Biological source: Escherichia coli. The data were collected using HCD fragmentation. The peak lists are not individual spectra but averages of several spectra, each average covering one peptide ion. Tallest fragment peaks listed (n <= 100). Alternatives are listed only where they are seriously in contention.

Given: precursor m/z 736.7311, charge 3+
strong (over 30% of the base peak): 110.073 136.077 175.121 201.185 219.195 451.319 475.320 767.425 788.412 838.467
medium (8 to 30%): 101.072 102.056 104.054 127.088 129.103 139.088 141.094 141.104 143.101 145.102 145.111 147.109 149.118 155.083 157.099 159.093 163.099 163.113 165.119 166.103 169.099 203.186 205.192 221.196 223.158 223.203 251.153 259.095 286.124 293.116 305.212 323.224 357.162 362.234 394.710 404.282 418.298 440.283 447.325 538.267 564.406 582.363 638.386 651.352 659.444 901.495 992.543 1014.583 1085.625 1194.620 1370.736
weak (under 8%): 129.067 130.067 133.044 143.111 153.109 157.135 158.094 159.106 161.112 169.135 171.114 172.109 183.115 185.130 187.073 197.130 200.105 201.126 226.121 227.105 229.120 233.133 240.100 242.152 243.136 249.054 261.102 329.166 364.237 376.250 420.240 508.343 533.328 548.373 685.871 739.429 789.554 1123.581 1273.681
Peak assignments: 102.056 (E immonium); 104.054 (M immonium); 110.073 (H immonium); 136.077 (Y immonium); 158.094 (y1-NH3+); 175.121 (y1+); 226.121 (int(APG)); 286.124 (int(PGM)); 305.212 (tag ion); 357.162 (int(APGM)); 362.234 (b1+); 364.237 (int(LLH)); 394.710 (y6++); 447.325 (a2+); 475.320 (b2+); 538.267 (y4+); 638.386 (b3+); 651.352 (y5+); 685.871 (y12++); 739.429 (a4+); 767.425 (b4+); 788.412 (y6+); 838.467 (b5+); 901.495 (y7+); 992.543 (b7+); 1014.583 (y8+); 1085.625 (y9+); 1123.581 (b8+); 1194.620 (b9+); 1273.681 (y11+); 1370.736 (y12+)
Shortlist:
* [iTRAQ8plex]-GIYEAPGMALLHIAYER, 0.99
Mods: an iTRAQ 8-plex tag on the N-terminus
Calculated monoisotopic mass: 2207.1716 Da
From protein: Argininosuccinate synthase (argG, P0A6E4)
Taxon: Escherichia coli
Order taken from the database: A14-E16